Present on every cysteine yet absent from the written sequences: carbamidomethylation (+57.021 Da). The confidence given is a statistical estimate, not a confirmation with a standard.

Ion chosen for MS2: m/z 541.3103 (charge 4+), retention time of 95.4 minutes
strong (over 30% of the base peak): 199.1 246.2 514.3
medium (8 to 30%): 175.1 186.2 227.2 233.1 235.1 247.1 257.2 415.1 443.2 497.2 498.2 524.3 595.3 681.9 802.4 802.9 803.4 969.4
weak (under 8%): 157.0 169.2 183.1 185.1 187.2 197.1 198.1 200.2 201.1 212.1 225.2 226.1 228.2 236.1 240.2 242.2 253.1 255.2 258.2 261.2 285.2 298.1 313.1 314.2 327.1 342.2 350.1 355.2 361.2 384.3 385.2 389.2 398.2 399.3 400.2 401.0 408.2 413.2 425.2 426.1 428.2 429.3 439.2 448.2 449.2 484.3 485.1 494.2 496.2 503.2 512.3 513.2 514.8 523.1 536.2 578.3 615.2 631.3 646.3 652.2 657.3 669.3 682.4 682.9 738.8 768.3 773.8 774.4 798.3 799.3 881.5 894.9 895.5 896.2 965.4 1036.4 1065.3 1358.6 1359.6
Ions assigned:
y1 +R: 175.1
y2 +A: 246.2
y3 +D: 361.2
y4 +H: 498.2
y5 +P: 595.3
y12++: 681.9
y15++ +GAI: 802.4
b2 +IL: 227.2
b13+++: 443.2
b4-H2O: 413.2
a2: 199.1
Possible identities:
- ILFGKGAIAGLREQIPHDAR, probability 99%
Formula: C97H160N30O26
Share of listed intensity explained: 26%
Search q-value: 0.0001

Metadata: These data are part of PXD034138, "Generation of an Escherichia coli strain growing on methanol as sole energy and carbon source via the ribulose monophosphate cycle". In terms of species, the sample is from Escherichia coli. Recorded for this sample: material: cells. Digestion of the proteins employed trypsin. Run on Orbitrap Fusion Lumos. Expect fragment mass errors of up to 0.5 m/z.